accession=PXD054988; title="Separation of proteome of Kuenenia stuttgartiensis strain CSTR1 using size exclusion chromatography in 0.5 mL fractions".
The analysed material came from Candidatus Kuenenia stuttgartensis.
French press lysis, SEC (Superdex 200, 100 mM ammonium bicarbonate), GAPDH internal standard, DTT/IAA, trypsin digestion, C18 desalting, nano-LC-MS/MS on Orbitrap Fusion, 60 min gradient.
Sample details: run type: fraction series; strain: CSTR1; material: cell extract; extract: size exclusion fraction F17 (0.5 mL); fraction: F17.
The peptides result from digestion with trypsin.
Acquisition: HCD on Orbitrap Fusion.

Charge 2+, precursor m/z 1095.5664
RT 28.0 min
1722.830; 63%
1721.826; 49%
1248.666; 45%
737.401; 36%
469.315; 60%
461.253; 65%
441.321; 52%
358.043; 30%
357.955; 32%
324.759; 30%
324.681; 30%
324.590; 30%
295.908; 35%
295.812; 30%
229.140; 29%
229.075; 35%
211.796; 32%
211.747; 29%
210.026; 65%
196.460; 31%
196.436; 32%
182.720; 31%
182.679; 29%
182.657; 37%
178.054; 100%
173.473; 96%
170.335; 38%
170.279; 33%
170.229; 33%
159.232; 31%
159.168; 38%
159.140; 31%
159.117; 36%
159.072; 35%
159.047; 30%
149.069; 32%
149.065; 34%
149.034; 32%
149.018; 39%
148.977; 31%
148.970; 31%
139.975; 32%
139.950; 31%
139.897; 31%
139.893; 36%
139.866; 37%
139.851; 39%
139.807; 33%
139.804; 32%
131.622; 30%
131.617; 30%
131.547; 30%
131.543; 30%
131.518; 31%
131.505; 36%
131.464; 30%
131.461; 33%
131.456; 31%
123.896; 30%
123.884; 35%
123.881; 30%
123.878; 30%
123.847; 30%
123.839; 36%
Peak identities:
- y3+, 461.25
- y5+, 737.40
- y10+, 1248.67
- y14+, 1721.83
- b4+, 469.32
- a4+, 441.32
- y14+ isotope, 1722.83
Assignment: KINLPDC(cam)TPEATIYLWQK - tentative, 60%; alternatively none of these - tentative, 40%